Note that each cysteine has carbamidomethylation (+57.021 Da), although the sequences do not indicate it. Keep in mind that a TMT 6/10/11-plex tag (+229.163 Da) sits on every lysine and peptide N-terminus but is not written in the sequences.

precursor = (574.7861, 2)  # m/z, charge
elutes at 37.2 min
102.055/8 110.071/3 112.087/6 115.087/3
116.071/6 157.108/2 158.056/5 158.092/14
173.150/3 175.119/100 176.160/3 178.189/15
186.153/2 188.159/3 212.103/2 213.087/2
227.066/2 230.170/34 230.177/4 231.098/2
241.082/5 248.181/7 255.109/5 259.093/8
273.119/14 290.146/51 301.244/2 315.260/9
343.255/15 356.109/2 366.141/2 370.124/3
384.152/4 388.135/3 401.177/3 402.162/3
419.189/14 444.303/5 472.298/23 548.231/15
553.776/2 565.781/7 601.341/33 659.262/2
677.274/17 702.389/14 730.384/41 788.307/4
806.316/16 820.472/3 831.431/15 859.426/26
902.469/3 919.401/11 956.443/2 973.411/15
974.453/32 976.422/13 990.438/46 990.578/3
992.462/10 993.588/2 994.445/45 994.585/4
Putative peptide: LEEEEDR
Confidence in the match: 0.99
Lower-ranked matches: nothing close
Modified residues: only the fixed ones
Elemental formula: C44[13C]4H78N11[15N]O20
Bond coverage: 6 of 6
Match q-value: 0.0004
Protein: Myosin-11 (MYH11, P35749)
Order not fixed by the main ion series: none
Peak assignments:
102.055/8 [E immonium] 110.071/3 [?] 112.087/6 [R-NH3 immonium] 115.087/3 [?]
116.071/6 [?] 157.108/2 [y1-H2O] 158.056/5 [?] 158.092/14 [y1-NH3]
173.150/3 [?] 175.119/100 [y1] 176.160/3 [?] 178.189/15 [?]
186.153/2 [?] 188.159/3 [?] 212.103/2 [?] 213.087/2 [?]
227.066/2 [?] 230.170/34 [cleaved tag] 230.177/4 [?] 231.098/2 [int. EE-CO]
241.082/5 [int. EE-H2O] 248.181/7 [?] 255.109/5 [?] 259.093/8 [int. EE]
273.119/14 [y2-NH3] 290.146/51 [y2] 301.244/2 [?] 315.260/9 [a1]
343.255/15 [b1] 356.109/2 [?] 366.141/2 [?] 370.124/3 [int. EEE-H2O]
384.152/4 [?] 388.135/3 [int. EEE] 401.177/3 [y3-H2O] 402.162/3 [y3-NH3]
419.189/14 [y3] 444.303/5 [a2] 472.298/23 [b2] 548.231/15 [y4]
553.776/2 [?] 565.781/7 [prec-H2O²⁺] 601.341/33 [b3] 659.262/2 [y5-H2O]
677.274/17 [y5] 702.389/14 [a4] 730.384/41 [b4] 788.307/4 [y6-H2O]
806.316/16 [y6] 820.472/3 [?] 831.431/15 [a5] 859.426/26 [b5]
902.469/3 [?] 919.401/11 [?] 956.443/2 [b6-H2O] 973.411/15 [?]
974.453/32 [b6] 976.422/13 [?] 990.438/46 [?] 990.578/3 [?]
992.462/10 [?] 993.588/2 [?] 994.445/45 [?] 994.585/4 [?]

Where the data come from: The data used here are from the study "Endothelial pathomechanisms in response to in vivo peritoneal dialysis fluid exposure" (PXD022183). Material from Homo sapiens was analysed. Micro-dissected arteriolar rings lysed in urea/thiourea/CHAPS buffer, FASP tryptic digestion, TMT 10-plex labelling, pooled, high-pH reverse-phase offline fractionation, low-pH nano-LC-MS/MS with data-dependent top-15 HCD on Orbitrap. Proteins were cut into peptides with trypsin. Spectra were acquired by HCD fragmentation; the instrument was Q Exactive.